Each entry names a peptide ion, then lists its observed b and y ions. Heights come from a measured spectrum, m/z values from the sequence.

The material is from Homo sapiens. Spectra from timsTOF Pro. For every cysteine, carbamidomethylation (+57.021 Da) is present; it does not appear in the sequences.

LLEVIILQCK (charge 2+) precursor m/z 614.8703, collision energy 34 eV
227.175 32 b_2
307.143 53 y_2
356.218 100 b_3
435.202 36 y_3
455.286 56 b_4
548.286 53 y_4
568.370 25 b_5
661.370 40 y_5
681.455 15 b_6
774.454 96 y_6
873.523 26 y_7
1002.565 48 y_8
1115.649 29 y_9

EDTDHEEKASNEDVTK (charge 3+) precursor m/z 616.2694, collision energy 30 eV
248.160 73 y_2
346.124 53 b_3
347.229 8 y_3
462.256 47 y_4
492.699 61 b_8^2
496.256 35 y_9^2
591.298 60 y_5
598.210 18 b_5
625.299 50 y_11^2
628.755 55 b_11^2
693.276 100 b_12^2
705.341 92 y_6
727.253 25 b_6
750.790 61 b_13^2
751.342 38 y_13^2
792.373 84 y_7
800.324 32 b_14^2
801.866 82 y_14^2
856.296 32 b_7
859.379 51 y_15^2
863.411 43 y_8
991.505 31 y_9

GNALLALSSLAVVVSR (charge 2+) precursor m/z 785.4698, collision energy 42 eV
243.109 42 b_3
356.193 51 b_4
361.219 49 y_3
460.288 53 y_4
469.277 19 b_5
540.314 32 b_6
559.356 32 y_5
630.393 77 y_6
653.398 28 b_7
740.430 7 b_8
743.477 62 y_7
830.509 42 y_8
917.541 100 y_9
1011.583 8 b_11
1030.625 29 y_10
1101.663 42 y_11
1214.747 31 y_12

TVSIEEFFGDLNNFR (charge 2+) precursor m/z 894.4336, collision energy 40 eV
201.123 66 b_2
288.155 48 b_3
530.282 10 b_5
550.273 73 y_4
659.325 45 b_6
663.357 50 y_5
778.384 46 y_6
806.393 10 b_7
835.406 51 y_7
953.461 20 b_8
982.474 100 y_8
1129.542 20 y_9
1258.585 64 y_10
1387.628 46 y_11
1500.712 29 y_12

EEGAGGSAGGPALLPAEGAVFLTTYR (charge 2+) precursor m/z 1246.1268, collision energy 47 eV
338.182 24 y_2
444.173 100 b_5
540.278 55 y_4
588.226 84 b_7
653.362 87 y_5
659.263 43 b_8
716.285 71 b_9
800.430 48 y_6
941.396 33 b_12
1027.557 49 y_9
1054.480 14 b_13
1167.564 63 b_14
1324.690 67 y_12

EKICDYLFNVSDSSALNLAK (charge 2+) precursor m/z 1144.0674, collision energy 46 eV
218.150 64 y_2
371.229 77 b_3
445.277 100 y_4
531.260 91 b_4
646.286 48 b_5
716.430 30 y_7
809.350 14 b_6
922.434 57 b_7
1005.521 51 y_10
1183.545 88 b_9
1282.614 45 b_10

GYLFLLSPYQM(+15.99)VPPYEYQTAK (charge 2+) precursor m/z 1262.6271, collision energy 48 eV
447.256 31 y_4
594.329 25 b_5
610.320 29 y_5
707.413 34 b_6
739.362 29 y_6
794.445 100 b_7
1096.531 50 y_9
1182.619 12 b_10
1470.693 38 y_12